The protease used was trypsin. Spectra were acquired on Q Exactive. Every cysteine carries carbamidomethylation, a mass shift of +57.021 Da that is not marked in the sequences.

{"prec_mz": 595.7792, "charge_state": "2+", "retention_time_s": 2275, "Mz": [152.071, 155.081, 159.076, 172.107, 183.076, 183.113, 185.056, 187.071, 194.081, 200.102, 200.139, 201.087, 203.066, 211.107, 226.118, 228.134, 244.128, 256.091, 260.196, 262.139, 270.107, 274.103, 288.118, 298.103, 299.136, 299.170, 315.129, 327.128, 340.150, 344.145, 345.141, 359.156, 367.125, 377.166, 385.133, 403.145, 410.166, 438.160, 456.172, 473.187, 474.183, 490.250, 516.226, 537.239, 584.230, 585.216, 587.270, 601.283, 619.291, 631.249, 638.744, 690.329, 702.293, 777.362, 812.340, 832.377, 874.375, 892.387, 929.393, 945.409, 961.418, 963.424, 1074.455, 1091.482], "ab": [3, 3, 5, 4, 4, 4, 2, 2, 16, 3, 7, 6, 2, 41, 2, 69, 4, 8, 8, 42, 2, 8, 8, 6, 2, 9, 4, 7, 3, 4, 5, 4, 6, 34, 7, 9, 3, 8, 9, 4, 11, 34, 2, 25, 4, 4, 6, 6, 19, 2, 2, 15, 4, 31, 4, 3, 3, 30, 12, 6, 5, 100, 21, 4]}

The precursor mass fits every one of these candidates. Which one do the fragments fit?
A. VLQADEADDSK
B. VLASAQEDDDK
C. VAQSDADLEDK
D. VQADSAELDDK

D, VQADSAELDDK.

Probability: 99%
Peak identities:
262.139  y(2) +DK
377.166  y(3) +D
490.250  y(4) +L
619.291  y(5) +E
690.329  y(6) +A
777.362  y(7) +S
892.387  y(8) +D
963.424  y(9) +A
1091.482  y(10) +Q
228.134  b(2) +VQ
299.170  b(3) +A
244.128  y(2)-18
359.156  y(3)-18
601.283  y(5)-18
874.375  y(8)-18
945.409  y(9)-18
1074.455  y(10)-17
537.239  y(10)-18^2
211.107  b(2)-17
200.139  a(2)
587.270  precursor-17^2
159.076  internal-SA
172.107  internal-QA-28
183.076  internal-AE-18
185.056  internal-DS-18
187.071  internal-AD
200.102  internal-QA
201.087  internal-AE
203.066  internal-DS
256.091  internal-ADS-18
270.107  internal-SAE-18
274.103  internal-ADS
288.118  internal-SAE
315.129  internal-QAD
344.145  internal-LDD
345.141  internal-ADSA
403.145  internal-DSAE
473.187  internal-ELDD